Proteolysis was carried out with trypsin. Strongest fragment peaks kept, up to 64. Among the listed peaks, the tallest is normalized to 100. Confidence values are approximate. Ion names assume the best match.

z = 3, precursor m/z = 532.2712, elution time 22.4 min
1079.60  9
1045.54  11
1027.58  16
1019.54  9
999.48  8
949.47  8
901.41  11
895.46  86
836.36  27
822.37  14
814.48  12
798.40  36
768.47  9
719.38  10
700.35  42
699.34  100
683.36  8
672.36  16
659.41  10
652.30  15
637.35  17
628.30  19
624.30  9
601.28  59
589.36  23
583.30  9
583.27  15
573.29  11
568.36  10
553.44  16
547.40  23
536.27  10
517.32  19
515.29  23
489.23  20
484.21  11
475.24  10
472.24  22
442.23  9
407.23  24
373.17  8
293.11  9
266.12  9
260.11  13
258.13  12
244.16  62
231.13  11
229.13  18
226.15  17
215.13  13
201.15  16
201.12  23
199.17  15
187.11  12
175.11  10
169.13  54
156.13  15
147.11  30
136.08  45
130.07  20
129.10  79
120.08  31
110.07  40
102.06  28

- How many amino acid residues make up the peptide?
  13 residues in total.

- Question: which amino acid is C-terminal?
  Lysine, symbol K.

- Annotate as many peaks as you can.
  102.06 -> immonium E | 136.08 -> immonium Y | 373.17 -> b3 | 407.23 -> y3 | 472.24 -> b4 | 489.23 -> PVYE internal | 536.27 -> y4 | 573.29 -> a5 | 583.27 -> b5-18 | 601.28 -> b5 | 652.30 -> PVYEY internal | 672.36 -> a6 | 699.34 -> y5 | 700.35 -> b6 | 798.40 -> y6 | 895.46 -> y7

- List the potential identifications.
  1. KEDVEVPVYEYPK, very strong, 99%

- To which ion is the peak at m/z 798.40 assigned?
  Ion y6 is the peak at m/z 798.40: the last 6 residues (VYEYPK), charge 1+.

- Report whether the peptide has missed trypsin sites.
  Missed after K1; count 1.